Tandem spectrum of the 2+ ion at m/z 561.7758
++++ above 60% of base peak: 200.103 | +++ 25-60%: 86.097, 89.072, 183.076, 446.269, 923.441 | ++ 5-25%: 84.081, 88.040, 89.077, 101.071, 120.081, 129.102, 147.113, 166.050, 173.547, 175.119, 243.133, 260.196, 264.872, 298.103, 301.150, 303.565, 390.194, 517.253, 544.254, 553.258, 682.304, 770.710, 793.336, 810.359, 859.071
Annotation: 147.113 is y1 | 390.194 is y3 | 553.258 is y4 | 682.304 is y5 | 810.359 is y6 | 923.441 is y7 | 200.103 is b2 | 129.102 is y1-H2O | 793.336 is y6-NH3 | 517.253 is y8-H2O²⁺ | 183.076 is b2-NH3 | 84.081 is immonium K-NH3 | 86.097 is immonium L/I | 88.040 is immonium D | 101.071 is immonium Q
Top candidate: AQLQEYQDK
Posterior probability: 99%
Modified residues: none
Elemental formula: C48H75N13O18
Precursor mass error: +1.6 ppm
Intensity explained: 65%
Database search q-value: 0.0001
Order taken from the database: A1-Q2, Q7-D8

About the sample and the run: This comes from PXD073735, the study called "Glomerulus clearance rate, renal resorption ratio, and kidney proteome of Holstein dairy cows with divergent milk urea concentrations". Sample: Bos taurus. Recorded for this sample: strain: German Holstein; material: kidney cortex and medulla; medium: total mixed ration, 15% crude protein. The peptides result from digestion with trypsin. Spectra from Q Exactive HF.